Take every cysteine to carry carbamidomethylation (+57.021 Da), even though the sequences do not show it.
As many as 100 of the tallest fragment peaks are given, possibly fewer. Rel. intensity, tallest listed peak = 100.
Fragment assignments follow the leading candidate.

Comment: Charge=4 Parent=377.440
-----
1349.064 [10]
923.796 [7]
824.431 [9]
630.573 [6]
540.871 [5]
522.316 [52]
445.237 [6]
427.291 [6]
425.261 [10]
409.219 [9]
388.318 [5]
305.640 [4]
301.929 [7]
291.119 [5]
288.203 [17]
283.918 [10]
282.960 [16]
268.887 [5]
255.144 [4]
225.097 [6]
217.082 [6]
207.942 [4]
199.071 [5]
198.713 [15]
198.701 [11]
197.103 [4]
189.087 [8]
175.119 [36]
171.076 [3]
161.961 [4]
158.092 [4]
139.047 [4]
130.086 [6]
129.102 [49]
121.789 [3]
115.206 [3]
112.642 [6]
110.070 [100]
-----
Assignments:
  175.12 y1
  288.20 y2
  425.26 y3
  522.32 y4
  824.43 y7
  225.10 b2
  158.09 y1-17
  197.10 a2
  189.09 internal SE-28
  199.07 internal SE-18
  217.08 internal SE
  110.07 imm. H
Assignment: HSNKSESNTPHIR
Certainty: very strong
Modifications: none | Formula: C61H99N23O22 | Matched intensity: 54% | Backbone bonds with an ion: 6 of 12 | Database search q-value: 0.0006 | From protein: TMF_TATA_bd domain-containing protein (A0A3Q0KU06) | Residues: 80-92 | Protein's organism: Schistosoma mansoni | Precursor neutral mass: 1505.731 Da | Residues the ladder does not order: H1-S2, N3-E6, S7-T9

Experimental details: Sample species: Schistosoma mansoni. The sample: material: esophageal fragment; time: adult, 45 days after mouse infection. The protease here was trypsin.